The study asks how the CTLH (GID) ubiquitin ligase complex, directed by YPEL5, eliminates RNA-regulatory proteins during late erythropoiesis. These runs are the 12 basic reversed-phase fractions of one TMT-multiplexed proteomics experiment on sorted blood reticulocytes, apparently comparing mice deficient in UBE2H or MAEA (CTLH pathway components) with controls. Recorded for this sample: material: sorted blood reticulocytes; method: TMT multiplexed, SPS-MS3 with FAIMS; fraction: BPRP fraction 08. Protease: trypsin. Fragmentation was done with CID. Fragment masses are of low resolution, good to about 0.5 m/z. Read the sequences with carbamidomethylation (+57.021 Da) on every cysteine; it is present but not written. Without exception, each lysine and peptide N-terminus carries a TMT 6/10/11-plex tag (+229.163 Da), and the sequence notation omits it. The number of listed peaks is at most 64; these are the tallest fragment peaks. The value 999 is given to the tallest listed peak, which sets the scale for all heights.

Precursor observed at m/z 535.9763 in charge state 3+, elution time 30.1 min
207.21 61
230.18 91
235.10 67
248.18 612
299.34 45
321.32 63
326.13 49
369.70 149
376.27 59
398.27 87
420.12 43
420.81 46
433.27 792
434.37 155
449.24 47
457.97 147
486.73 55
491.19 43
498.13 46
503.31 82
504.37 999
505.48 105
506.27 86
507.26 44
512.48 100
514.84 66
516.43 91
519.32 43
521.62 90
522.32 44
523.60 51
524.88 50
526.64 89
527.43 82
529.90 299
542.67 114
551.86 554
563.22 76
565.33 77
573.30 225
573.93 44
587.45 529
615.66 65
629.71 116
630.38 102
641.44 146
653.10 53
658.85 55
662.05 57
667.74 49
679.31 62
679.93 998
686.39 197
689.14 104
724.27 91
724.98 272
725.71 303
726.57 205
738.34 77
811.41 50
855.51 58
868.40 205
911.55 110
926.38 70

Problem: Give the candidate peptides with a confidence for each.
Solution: AYISFGPHAGK
Confidence: firm, 99%
Not ruled out: none in contention

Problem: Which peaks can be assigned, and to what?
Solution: 321.32 y4^2, 369.70 y5^2, 376.27 y1, 398.27 y6^2, 433.27 y2, 434.37 y2 M+1, 504.37 y3, 505.48 y3 M+1, 551.86 b8^2, 587.45 b9^2, 641.44 y4, 738.34 y5, 811.41 b5, 868.40 b6